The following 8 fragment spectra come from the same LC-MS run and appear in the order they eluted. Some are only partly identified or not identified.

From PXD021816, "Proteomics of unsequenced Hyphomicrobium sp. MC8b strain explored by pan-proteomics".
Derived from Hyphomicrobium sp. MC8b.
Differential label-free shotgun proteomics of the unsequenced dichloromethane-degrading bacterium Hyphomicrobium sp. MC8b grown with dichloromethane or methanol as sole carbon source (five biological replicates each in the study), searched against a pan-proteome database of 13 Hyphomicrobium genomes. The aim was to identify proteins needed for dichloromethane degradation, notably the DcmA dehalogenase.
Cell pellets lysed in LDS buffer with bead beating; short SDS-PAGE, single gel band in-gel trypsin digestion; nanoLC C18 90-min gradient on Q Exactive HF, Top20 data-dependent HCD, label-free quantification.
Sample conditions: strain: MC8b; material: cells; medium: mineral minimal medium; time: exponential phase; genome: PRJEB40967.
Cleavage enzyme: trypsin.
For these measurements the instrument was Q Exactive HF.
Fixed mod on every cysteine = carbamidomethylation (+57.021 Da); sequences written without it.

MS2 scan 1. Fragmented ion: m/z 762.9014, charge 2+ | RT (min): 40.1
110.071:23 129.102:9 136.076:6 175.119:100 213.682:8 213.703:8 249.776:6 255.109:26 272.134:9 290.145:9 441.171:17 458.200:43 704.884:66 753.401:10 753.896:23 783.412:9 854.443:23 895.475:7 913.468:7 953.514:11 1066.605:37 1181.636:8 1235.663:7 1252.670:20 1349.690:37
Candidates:
1) DRADLVAATHALDR via the M+1 peak - 0.99
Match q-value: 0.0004 | Precursor neutral mass: 1523.788 Da (M+1 peak)
Peak labels: y1 = 175.119 | y13^2 = 704.884 | b4 = 458.200 | y10 = 1066.605 | b13 = 1349.690 | b2-17 = 255.109 | imm. H = 110.071 | y8 = 854.443 | parent-17^2 = 753.896 | y12 = 1252.670 | b4-17 = 441.171 | y9 = 953.514 | parent-18^2 = 753.401 | b2 = 272.134 | y7 = 783.412 | y2 = 290.145 | y11 = 1181.636 | b9-18 = 895.475 | b9 = 913.468

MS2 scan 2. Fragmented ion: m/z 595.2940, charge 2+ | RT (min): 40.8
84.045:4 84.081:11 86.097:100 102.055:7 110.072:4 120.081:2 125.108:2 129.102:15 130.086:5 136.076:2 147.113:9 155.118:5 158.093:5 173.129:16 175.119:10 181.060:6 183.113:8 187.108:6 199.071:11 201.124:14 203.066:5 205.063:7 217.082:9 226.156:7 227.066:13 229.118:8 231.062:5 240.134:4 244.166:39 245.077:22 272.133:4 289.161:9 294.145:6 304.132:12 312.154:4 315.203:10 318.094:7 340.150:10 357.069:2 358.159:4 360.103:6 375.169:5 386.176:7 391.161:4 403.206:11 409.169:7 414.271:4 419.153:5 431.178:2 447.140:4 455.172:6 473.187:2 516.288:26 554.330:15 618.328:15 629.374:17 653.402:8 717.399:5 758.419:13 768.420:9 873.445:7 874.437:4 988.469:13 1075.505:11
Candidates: not identified
Precursor neutral mass: 1188.573 Da

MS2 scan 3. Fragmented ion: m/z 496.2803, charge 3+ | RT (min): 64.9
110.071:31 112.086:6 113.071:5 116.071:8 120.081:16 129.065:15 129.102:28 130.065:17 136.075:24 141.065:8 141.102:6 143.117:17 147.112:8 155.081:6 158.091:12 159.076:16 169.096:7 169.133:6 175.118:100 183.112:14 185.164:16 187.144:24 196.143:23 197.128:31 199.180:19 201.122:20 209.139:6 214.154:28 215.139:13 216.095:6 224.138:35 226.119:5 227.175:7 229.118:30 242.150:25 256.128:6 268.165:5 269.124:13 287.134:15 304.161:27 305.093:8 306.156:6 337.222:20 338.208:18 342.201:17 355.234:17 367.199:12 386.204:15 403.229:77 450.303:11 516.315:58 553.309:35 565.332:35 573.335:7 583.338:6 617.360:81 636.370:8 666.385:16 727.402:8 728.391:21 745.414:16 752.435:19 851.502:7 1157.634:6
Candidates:
1) QLILDASQTIVER via the M+1 peak - 0.99
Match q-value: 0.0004 | Precursor neutral mass: 1485.819 Da (M+1 peak)
Peak labels: y1 = 175.118 | y5 = 617.360 | y3 = 403.229 | y4 = 516.315 | b5-18 = 565.332 | b2-18 = 224.138 | internal TI-18 = 197.128 | internal LD = 229.118 | a2 = 214.154 | y2 = 304.161 | b2 = 242.150 | internal TI-28 = 187.144 | y6-17 = 728.391 | internal LD-28 = 201.122 | b3-18 = 337.222 | internal LI-28 = 199.180 | b3-17 = 338.208 | internal ILD = 342.201 | b3 = 355.234 | internal AS = 159.076 | y6 = 745.414 | y3-17 = 386.204 | y2-17 = 287.134 | internal TI = 215.139 | y1-17 = 158.091 | b4-18 = 450.303 | b6-18 = 636.370 | internal AS-18 = 141.065 | y6-18 = 727.402 | internal LI = 227.175 | internal SQ = 216.095 | b5 = 583.338 | imm. R-17 = 112.086

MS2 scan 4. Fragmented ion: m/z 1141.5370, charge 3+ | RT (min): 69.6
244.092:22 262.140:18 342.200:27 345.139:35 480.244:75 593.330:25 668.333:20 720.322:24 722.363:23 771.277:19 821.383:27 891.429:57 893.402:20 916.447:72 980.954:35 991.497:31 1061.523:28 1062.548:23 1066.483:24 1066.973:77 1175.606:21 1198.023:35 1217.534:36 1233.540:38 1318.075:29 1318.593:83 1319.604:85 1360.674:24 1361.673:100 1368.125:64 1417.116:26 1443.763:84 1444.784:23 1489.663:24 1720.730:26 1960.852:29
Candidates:
1) VLETGADVGLAFDGDGDRCGVVAN[Deamidated]DGHEIFADK via the M+2 peak - 0.90
Precursor neutral mass: 3421.589 Da (M+2 peak)
Peak labels: y25^2 = 1318.593 | y20^2 = 1066.973 | y4 = 480.244 | y8 = 916.447 | y26^2 = 1368.125 | y23^2 = 1233.540 | y11 = 1217.534 | y22^2 = 1198.023 | y18^2 = 980.954 | internal TGAD = 345.139 | y18 = 1960.852 | b3 = 342.200 | y27-17^2 = 1417.116 | y5 = 593.330 | y29^2 = 1489.663 | y6 = 722.363 | internal GAD = 244.092 | b7-18 = 668.333 | y2 = 262.140

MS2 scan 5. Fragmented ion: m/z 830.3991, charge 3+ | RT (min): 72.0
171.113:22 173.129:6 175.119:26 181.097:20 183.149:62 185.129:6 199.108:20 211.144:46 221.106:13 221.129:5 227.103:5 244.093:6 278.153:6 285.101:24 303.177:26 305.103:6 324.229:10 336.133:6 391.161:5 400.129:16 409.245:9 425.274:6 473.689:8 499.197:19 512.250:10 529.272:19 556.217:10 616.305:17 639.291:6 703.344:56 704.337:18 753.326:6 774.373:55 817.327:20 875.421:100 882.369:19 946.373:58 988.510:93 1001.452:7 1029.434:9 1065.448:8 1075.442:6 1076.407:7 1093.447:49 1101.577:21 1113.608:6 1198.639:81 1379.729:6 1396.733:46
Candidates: unknown
Precursor neutral mass: 2488.175 Da

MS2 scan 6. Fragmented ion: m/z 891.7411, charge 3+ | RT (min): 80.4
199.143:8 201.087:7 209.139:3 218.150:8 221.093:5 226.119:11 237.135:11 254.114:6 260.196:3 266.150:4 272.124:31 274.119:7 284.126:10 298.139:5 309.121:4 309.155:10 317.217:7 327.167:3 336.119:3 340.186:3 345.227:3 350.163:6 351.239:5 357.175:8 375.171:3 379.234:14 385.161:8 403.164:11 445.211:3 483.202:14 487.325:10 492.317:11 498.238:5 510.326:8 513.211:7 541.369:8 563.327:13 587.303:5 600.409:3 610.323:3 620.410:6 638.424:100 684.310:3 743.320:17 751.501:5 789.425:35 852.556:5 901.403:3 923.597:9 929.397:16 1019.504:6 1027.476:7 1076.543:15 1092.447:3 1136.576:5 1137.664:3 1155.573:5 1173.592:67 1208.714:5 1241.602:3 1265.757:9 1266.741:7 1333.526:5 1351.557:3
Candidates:
1) HVMDPYWYGDSFPGETPEAFGLR via the M+2 peak - 0.99
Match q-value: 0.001 | Precursor neutral mass: 2672.201 Da (M+2 peak)
Peak labels: y11 = 1173.592 | y7 = 789.425 | b6 = 743.320 | b7 = 929.397 | y10 = 1076.543 | b4 = 483.202 | y5 = 563.327 | b2 = 237.135 | internal PGE = 284.126 | internal YWY = 513.211 | y9 = 1019.504 | b3-18 = 350.163 | y11^2 = 587.303 | b11-18 = 1333.526 | y11-18 = 1155.573 | internal PEA = 298.139 | a7 = 901.403 | internal YGD = 336.119 | a2 = 209.139 | internal PEAF = 445.211 | a3 = 340.186 | b8 = 1092.447 | b11 = 1351.557 | y3 = 345.227

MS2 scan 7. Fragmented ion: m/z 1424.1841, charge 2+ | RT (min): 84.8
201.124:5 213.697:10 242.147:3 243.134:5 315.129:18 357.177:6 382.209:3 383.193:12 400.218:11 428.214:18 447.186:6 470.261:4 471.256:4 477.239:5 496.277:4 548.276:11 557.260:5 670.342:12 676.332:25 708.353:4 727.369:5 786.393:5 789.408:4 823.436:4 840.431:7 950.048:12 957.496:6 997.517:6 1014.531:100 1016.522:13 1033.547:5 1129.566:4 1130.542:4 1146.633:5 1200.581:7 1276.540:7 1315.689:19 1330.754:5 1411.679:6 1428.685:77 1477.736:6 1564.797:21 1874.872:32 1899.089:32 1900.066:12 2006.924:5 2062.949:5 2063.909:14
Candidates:
1) AGADVIELGM[Oxidation]PFSDPMADGPAIQASSQR - 0.90
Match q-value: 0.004 | Precursor neutral mass: 2846.354 Da
Peak labels: y10 = 1014.531 | y14 = 1428.685 | y18 = 1874.872 | y6 = 676.332 | b4 = 315.129 | internal IQAS = 400.218 | y5 = 548.276 | y12 = 1200.581 | y9 = 957.496 | internal ELGM[Oxidation] = 447.186 | y14-17 = 1411.679 | y10-17 = 997.517 | y4 = 477.239 | internal IE = 243.134 | y7 = 789.408 | y11 = 1129.566 | internal IQ = 242.147

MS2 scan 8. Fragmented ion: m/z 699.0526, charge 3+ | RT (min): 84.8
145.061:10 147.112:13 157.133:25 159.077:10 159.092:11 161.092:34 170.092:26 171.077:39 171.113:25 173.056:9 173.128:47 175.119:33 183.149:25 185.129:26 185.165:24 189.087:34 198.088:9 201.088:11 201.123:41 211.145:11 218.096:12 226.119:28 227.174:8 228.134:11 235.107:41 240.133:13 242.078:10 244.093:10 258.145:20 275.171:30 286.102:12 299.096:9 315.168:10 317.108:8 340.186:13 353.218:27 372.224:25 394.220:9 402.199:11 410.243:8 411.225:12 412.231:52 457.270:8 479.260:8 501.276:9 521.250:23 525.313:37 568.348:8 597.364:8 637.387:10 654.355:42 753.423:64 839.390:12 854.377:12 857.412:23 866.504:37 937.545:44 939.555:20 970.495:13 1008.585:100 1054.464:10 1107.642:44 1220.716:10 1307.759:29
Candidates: no peptide assigned
Precursor neutral mass: 2094.136 Da